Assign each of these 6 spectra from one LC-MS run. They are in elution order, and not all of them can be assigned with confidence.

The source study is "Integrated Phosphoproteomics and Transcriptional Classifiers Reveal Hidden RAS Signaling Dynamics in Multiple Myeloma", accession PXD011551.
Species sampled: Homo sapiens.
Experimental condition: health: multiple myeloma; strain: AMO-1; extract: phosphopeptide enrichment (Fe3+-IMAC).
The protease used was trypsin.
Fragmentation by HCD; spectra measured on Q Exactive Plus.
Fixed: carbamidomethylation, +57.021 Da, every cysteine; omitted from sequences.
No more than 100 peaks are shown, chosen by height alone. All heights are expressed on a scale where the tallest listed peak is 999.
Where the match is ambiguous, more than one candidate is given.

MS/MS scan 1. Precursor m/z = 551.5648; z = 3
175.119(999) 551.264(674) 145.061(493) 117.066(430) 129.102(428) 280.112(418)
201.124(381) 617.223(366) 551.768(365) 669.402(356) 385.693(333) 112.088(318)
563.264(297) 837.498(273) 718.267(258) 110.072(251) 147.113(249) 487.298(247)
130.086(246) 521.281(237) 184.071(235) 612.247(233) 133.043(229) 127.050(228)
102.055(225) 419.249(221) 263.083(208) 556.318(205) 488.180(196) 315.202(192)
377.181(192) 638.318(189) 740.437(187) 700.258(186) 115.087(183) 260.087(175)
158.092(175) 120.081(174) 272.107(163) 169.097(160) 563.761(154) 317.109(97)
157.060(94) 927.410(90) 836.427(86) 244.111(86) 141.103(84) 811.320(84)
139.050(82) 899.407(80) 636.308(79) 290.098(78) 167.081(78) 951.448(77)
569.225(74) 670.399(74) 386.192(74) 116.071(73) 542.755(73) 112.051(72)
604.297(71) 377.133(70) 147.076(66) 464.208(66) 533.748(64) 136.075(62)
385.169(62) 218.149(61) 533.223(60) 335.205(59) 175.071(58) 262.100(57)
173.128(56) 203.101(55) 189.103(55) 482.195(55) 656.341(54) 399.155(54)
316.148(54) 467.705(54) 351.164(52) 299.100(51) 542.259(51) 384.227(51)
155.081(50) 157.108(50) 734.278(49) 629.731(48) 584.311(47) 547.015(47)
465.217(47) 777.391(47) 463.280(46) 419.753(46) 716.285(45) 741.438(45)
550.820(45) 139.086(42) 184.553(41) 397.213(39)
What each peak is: 147.113 [y1]; 218.149 [y2]; 315.202 [y3]; 482.195 [y4]; 734.278 [y6]; 467.705 [y8^2]; 612.247 [y11^2]; 145.061 [b2]; 317.109 [b4]; 718.267 [b14^2]; 129.102 [y1-H2O]; 130.086 [y1-NH3]; 201.124 [y2-NH3]; 384.227 [y4-H3PO4]; 521.281 [y5-H3PO4]; 636.308 [y6-H3PO4]; 836.427 [y8-H3PO4]; 951.448 [y9-H3PO4]; 563.264 [y11-H3PO4^2]; 127.050 [b2-H2O]; 184.071 [b3-H2O]; 299.100 [b4-H2O]; 117.066 [a2]; 260.087 [int SGD]; 290.098 [int SSD]; 316.148 [int DIS]; 110.072 [immonium H]; 563.761 [y11-H3PO4^2 isotope]
Sequence: GSGDISSDSIDHS[+79.9663]PAK 99%
Chemical formula: C63H102N19O31P | Precursor mass error: -0.1 ppm | Share of listed intensity explained: 34% | Bond coverage: 9 of 15 | Source protein: Histone-lysine N-methyltransferase SUV39H2 (SUV39H2, Q9H5I1) | Observed mass: 1651.673 Da

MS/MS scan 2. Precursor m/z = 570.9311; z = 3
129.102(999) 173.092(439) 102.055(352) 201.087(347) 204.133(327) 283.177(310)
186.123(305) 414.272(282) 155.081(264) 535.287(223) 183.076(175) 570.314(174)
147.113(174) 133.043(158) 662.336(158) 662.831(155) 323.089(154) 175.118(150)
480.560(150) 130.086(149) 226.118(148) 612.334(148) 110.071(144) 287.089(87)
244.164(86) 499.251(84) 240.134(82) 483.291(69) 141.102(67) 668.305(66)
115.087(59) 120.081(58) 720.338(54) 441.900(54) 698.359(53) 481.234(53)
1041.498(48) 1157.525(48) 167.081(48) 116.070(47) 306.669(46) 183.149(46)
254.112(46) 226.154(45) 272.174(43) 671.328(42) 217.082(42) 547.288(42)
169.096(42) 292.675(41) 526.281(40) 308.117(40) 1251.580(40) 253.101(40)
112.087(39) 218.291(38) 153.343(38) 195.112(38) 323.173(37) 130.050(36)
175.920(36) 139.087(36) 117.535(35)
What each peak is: 147.113 [y1]; 204.133 [y2]; 414.272 [y4]; 668.305 [y6]; 720.338 [y13^2]; 480.560 [y13^3]; 201.087 [b2]; 129.102 [y1-H2O]; 130.086 [y1-NH3]; 186.123 [y2-H2O]; 483.291 [y5-H3PO4]; 183.076 [b2-H2O]; 254.112 [b3-H2O]; 102.055 [a1]; 173.092 [a2]; 226.118 [int APG]; 240.134 [int AAP]; 283.177 [int PGK]; 499.251 [int PGKSE]; 612.334 [int PGKSEL]; 133.043 [immonium C(cam)]
Sequence: EAAPGKSELCSS[+79.9663]PLGK 80%; else EAAPGKSELCS[+79.9663]SPLGK 10%
Source protein: Little elongation complex subunit 1 (ICE1, Q9Y2F5) | Observed mass: 1709.771 Da

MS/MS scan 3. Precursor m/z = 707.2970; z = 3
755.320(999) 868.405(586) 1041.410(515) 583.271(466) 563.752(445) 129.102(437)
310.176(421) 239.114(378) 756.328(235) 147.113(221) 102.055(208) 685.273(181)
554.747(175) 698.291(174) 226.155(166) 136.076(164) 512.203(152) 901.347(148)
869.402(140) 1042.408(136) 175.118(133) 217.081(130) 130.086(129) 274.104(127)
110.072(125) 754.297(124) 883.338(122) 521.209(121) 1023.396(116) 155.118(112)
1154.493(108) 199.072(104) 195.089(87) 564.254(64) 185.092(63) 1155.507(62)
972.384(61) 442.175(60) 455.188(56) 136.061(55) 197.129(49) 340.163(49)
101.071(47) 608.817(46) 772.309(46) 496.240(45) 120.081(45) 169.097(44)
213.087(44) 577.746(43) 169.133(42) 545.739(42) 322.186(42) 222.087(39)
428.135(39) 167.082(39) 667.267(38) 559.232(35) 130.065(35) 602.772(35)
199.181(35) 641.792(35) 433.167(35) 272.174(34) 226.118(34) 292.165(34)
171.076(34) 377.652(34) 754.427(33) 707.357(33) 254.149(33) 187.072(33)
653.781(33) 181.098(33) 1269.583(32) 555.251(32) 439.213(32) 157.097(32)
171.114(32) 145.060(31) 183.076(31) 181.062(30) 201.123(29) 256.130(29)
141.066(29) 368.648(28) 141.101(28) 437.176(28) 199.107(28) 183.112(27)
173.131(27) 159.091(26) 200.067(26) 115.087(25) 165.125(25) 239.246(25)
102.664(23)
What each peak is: 147.113 [y1]; 310.176 [y2]; 439.213 [y3]; 496.240 [y4]; 583.271 [y5]; 698.291 [y6]; 755.320 [y7]; 868.405 [y8]; 239.114 [b2]; 340.163 [b3]; 455.188 [b4]; 685.273 [b6]; 772.309 [b7]; 901.347 [b8]; 972.384 [b9]; 129.102 [y1-H2O]; 130.086 [y1-NH3]; 292.165 [y2-H2O]; 437.176 [b4-H2O]; 667.267 [b6-H2O]; 754.297 [b7-H2O]; 377.652 [b7-H2O^2]; 883.338 [b8-H2O]; 442.175 [b8-H2O^2]; 1041.410 [b10-H3PO4]; 521.209 [b10-H3PO4^2]; 1154.493 [b11-H3PO4]; 577.746 [b11-H3PO4^2]; 145.060 [int SG]; 171.114 [int LG]; 187.072 [int GE]; 199.072 [int TD-H2O]; 217.081 [int TD]; 274.104 [int SGE]; 102.055 [immonium E]; 110.072 [immonium H]; 136.076 [immonium Y]; 756.328 [y7 isotope]; 869.402 [y8 isotope]; 1042.408 [b10-H3PO4 isotope]; 1155.507 [b11-H3PO4 isotope]
Sequence: THTDTESEAS[+79.9663]ILGDSGEYK 98%
Chemical formula: C84H131N22O40P | Precursor mass error: +2.9 ppm | Share of listed intensity explained: 70% | Bond coverage: 15 of 18 | Source protein: Peptidyl-tRNA hydrolase 2, mitochondrial (PTRH2, Q9Y3E5) | Observed mass: 2118.869 Da

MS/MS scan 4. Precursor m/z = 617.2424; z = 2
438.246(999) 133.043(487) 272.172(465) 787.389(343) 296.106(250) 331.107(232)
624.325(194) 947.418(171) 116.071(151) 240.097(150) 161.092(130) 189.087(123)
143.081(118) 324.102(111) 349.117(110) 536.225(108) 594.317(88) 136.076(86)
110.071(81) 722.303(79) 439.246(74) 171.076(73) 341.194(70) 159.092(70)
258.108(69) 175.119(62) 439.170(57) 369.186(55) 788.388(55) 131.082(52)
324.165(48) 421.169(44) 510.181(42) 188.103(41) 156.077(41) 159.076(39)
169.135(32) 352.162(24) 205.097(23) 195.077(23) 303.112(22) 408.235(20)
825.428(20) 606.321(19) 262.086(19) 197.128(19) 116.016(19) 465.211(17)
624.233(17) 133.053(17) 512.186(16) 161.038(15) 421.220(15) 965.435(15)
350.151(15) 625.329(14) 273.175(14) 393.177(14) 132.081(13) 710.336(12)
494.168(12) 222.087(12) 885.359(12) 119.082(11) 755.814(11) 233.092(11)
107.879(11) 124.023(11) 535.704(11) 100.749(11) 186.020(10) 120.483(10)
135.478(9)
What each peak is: 175.119 [y1]; 272.172 [y2]; 439.170 [y3]; 143.081 [b2]; 258.108 [b3]; 341.194 [y3-H3PO4]; 240.097 [b3-H2O]; 133.043 [immonium C(cam)]; 273.175 [y2 isotope]
Sequence: AADVFMCS[+79.9663]PR 98%
Chemical formula: C48H77N14O18PS2 | Precursor mass error: -1.4 ppm | Share of listed intensity explained: 25% | Bond coverage: 5 of 9 | Source protein: MLX-interacting protein (MLXIP, Q9HAP2) | Observed mass: 1232.470 Da

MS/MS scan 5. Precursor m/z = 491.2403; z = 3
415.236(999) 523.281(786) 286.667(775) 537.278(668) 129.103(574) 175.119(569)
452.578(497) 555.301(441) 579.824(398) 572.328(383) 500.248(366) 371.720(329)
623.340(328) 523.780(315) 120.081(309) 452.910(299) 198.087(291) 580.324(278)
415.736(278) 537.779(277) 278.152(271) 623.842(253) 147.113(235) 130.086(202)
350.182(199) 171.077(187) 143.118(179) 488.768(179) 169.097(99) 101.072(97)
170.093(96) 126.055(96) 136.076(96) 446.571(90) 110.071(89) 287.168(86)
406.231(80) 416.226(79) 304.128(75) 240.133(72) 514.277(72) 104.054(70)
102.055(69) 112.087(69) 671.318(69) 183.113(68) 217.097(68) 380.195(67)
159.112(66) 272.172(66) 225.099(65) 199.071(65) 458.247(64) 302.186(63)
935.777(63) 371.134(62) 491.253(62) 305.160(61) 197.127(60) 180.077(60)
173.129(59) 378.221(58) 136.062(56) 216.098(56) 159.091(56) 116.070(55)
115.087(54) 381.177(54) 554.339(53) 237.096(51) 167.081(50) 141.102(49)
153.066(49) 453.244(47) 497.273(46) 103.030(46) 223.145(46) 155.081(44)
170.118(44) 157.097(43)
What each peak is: 175.119 [y1]; 572.328 [y5]; 286.667 [y5^2]; 371.720 [y7^2]; 415.236 [y8^2]; 488.768 [y9^2]; 216.098 [b2]; 458.247 [y4-NH3]; 555.301 [y5-NH3]; 278.152 [y5-NH3^2]; 406.231 [y8-H2O^2]; 523.281 [y10-H3PO4^2]; 579.824 [y11-H3PO4^2]; 623.340 [y12-H3PO4^2]; 198.087 [b2-H2O]; 199.071 [b2-NH3]; 101.072 [a1]; 112.087 [immonium R-NH3]; 120.081 [immonium F]; 287.168 [y5^2 isotope]; 415.736 [y8^2 isotope]; 523.780 [y10-H3PO4^2 isotope]; 580.324 [y11-H3PO4^2 isotope]; 623.842 [y12-H3PO4^2 isotope]
Sequence: QSIS[+79.9663]FSGLPSGRR 99%
Chemical formula: C59H99N20O22P | Precursor mass error: +0.7 ppm | Share of listed intensity explained: 54% | Bond coverage: 6 of 12 | Source protein: mRNA decay activator protein ZFP36 (ZFP36, P26651) | Observed mass: 1470.699 Da

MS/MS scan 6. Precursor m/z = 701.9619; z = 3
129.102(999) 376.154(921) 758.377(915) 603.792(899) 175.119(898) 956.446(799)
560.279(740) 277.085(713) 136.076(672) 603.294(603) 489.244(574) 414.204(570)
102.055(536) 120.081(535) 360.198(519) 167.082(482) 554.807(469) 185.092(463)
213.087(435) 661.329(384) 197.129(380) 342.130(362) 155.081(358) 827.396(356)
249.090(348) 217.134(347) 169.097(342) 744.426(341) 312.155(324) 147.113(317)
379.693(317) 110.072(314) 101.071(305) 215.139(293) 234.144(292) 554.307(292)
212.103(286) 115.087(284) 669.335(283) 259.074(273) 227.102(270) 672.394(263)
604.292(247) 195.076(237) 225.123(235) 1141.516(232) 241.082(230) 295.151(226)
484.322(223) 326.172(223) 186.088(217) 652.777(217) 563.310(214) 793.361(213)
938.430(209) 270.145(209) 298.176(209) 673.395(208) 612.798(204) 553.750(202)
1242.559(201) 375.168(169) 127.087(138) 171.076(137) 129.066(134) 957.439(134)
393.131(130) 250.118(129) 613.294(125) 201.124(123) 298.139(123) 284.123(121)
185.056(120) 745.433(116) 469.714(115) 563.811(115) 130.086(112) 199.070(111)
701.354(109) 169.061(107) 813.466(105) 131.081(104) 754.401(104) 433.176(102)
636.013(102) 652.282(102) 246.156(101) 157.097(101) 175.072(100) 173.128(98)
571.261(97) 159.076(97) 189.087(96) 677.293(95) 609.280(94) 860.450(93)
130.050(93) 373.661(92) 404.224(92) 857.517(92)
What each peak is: 175.119 [y1]; 246.156 [y2]; 360.198 [y3]; 489.244 [y4]; 560.279 [y5]; 661.329 [y6]; 758.377 [y7]; 379.693 [y7^2]; 277.085 [b2]; 376.154 [b3]; 433.176 [b4]; 677.293 [b6]; 827.396 [y8-H3PO4]; 414.204 [y8-H3PO4^2]; 956.446 [y9-H3PO4]; 1141.516 [y11-H3PO4]; 571.261 [y11-H3PO4^2]; 1242.559 [y12-H3PO4]; 213.087 [b2-CH4SO]; 259.074 [b2-H2O]; 312.155 [b3-CH4SO]; 613.294 [b6-CH4SO]; 249.090 [a2]; 270.145 [int PTA]; 101.071 [immonium Q]; 102.055 [immonium E]; 120.081 [immonium F]
Sequence: M[+15.9949]EVGPFSTGQES[+79.9663]PTAENAR 99%
Chemical formula: C83H131N24O36PS | Precursor mass error: +1.1 ppm | Share of listed intensity explained: 41% | Bond coverage: 11 of 18 | Source protein: Ribosomal biogenesis protein LAS1L (LAS1L, Q9Y4W2) | Observed mass: 2102.864 Da